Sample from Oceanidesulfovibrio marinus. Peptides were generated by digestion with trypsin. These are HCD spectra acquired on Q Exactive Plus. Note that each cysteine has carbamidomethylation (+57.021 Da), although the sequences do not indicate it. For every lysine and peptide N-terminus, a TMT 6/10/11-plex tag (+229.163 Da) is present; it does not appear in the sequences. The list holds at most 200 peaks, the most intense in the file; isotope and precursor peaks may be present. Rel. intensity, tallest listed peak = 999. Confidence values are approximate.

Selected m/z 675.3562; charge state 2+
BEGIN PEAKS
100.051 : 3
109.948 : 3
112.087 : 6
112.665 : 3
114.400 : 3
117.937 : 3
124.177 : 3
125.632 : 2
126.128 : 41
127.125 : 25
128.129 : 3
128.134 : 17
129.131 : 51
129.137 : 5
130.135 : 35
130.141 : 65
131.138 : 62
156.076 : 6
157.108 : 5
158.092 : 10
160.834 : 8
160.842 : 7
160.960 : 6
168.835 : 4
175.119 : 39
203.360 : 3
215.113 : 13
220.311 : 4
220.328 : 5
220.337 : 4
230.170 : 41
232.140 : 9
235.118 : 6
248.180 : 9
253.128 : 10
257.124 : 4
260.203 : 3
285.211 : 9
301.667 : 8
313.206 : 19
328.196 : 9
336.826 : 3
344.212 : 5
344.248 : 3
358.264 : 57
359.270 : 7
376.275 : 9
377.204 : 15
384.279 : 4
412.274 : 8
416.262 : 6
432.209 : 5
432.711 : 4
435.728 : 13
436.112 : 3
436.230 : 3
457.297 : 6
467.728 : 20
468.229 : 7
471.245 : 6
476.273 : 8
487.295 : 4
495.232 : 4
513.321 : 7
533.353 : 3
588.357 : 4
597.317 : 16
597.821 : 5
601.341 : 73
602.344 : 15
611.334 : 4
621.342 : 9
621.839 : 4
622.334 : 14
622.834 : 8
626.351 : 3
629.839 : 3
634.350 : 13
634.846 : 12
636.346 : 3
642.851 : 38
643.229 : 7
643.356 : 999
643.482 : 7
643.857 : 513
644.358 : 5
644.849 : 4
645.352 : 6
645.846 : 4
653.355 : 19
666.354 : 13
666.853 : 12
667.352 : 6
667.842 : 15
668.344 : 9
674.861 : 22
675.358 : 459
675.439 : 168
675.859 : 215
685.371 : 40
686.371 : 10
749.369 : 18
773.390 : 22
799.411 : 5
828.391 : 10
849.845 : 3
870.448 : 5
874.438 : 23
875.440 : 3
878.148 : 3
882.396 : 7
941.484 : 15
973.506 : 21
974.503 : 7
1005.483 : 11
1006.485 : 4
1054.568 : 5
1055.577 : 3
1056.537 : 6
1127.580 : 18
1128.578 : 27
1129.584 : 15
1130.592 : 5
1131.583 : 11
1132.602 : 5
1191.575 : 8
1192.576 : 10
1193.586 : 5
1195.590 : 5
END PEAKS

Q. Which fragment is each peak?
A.
175.119 y1
232.140 y2
416.262 y4
487.295 y5
601.341 y6
773.390 y8
874.438 y9
973.506 y10
377.204 b1
476.273 b2
749.369 b5
1005.483 b8
157.108 y1-H2O
158.092 y1-NH3
215.113 y2-NH3
328.196 y3-NH3
412.274 b2-CH4SO
513.321 b3-CH4SO
685.371 b5-CH4SO
799.411 b6-CH4SO
870.448 b7-CH4SO
941.484 b8-CH4SO
1054.568 b9-CH4SO
643.356 prec-CH4SO++
666.354 prec-H2O++
675.358 prec++
112.087 imm. R-NH3
230.170 intact tag
126.128 reporter
127.125 reporter
128.129 reporter
128.134 reporter
129.131 reporter
129.137 reporter
130.135 reporter
130.141 reporter
131.138 reporter
602.344 y6 isotope
643.857 prec-CH4SO++ isotope
644.358 prec-CH4SO++ 2nd isotope
666.853 prec-H2O++ isotope
667.352 prec-H2O++ 2nd isotope
675.859 prec++ isotope
686.371 b5-CH4SO isotope
875.440 y9 isotope
974.503 y10 isotope
1006.485 b8 isotope
1055.577 b9-CH4SO isotope

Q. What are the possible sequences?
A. M(ox)VTGDNAAIGR (confidence 0.99)